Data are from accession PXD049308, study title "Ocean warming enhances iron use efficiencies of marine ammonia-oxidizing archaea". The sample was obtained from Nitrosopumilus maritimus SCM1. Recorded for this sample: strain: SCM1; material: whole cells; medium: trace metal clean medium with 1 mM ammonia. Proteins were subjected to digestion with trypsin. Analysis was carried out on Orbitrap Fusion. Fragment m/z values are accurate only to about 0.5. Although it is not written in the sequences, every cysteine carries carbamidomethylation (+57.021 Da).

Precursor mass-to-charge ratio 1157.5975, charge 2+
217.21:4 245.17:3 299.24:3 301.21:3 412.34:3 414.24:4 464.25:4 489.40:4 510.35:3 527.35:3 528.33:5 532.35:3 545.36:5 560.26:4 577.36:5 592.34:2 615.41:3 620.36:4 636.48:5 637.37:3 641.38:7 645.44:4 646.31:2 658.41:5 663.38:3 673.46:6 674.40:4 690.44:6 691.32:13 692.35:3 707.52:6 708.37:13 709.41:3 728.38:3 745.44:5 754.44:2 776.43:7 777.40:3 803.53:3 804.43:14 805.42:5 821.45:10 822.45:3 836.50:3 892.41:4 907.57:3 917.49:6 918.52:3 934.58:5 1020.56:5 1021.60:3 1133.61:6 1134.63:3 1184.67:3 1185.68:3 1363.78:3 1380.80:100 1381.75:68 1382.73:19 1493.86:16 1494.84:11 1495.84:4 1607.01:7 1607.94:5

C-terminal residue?
K, that is, lysine.

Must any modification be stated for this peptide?
No modifications to list.

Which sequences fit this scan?
MLYDNALIPVNYAEAFQITK, 99%

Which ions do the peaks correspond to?
a(2) 217.21 | b(2) 245.17 | y(4) 489.40 | b(5)-NH3 620.36 | y(5) 636.48 | b(5) 637.37 | b(6)-NH3 691.32 | b(6)-NH3 13C 692.35 | y(6) 707.52 | b(6) 708.37 | b(6) 13C 709.41 | b(7)-H2O 803.53 | b(7)-NH3 804.43 | b(7)-NH3 13C 805.42 | b(7) 821.45 | b(7) 13C 822.45 | y(7) 836.50 | y(8) 907.57 | b(8)-NH3 917.49 | b(8)-NH3 13C 918.52 | b(8) 934.58 | y(10) 1184.67 | y(10) 13C 1185.68 | y(12)-NH3 1363.78 | y(12) 1380.80 | y(12) 13C 1381.75 | y(13) 1493.86 | y(13) 13C 1494.84 | y(14) 1607.01

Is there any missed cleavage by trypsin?
No site was missed.